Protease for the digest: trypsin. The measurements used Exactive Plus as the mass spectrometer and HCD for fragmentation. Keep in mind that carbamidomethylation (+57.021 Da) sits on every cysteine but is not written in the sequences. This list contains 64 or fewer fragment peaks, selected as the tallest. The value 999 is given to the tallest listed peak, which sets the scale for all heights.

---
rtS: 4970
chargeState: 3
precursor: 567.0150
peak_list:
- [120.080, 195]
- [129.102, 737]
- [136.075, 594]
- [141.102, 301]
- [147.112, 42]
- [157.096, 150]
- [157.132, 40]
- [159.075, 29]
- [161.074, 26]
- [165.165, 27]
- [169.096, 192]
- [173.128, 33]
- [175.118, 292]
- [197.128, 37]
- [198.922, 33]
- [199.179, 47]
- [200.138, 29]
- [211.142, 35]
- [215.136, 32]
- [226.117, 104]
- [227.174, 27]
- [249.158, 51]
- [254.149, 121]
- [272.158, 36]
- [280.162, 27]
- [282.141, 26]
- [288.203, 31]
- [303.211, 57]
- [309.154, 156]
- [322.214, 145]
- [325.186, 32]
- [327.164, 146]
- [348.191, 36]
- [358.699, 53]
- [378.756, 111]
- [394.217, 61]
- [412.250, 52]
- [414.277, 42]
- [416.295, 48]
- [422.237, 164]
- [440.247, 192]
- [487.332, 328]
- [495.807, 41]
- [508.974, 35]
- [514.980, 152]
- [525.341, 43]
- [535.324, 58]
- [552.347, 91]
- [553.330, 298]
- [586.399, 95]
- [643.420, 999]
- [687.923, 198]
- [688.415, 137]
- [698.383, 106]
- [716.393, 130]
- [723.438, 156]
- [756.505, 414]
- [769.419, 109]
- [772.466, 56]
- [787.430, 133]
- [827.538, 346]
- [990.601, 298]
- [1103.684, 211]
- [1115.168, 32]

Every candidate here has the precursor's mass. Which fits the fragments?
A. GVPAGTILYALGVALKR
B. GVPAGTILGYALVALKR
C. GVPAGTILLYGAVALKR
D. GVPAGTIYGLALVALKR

A; GVPAGTILYALGVALKR. For the b and y ions, the match counts are 20 for A, 14 for B, 14 for C and 12 for D.

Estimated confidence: 0.99
Annotation: 175.118 (y1), 303.211 (y2), 416.295 (y3), 487.332 (y4), 586.399 (y5), 643.420 (y6), 322.214 (y6(2+)), 756.505 (y7), 378.756 (y7(2+)), 827.538 (y8), 414.277 (y8(2+)), 990.601 (y9), 495.807 (y9(2+)), 1103.684 (y10), 552.347 (y10(2+)), 687.923 (y13(2+)), 723.438 (y14(2+)), 514.980 (y15(3+)), 157.096 (b2), 254.149 (b3), 325.186 (b4), 200.138 (y3-17(2+)), 129.102 (a2), 141.102 (int. PA-28), 159.075 (int. GT), 169.096 (int. PA), 197.128 (int. VP), 199.179 (int. IL-28), 215.136 (int. TI), 226.117 (int. PAG), 227.174 (int. IL), 272.158 (int. GTI), 327.164 (int. PAGT), 348.191 (int. LYA), 440.247 (int. PAGTI), 553.330 (int. PAGTIL), 136.075 (Imm-Y)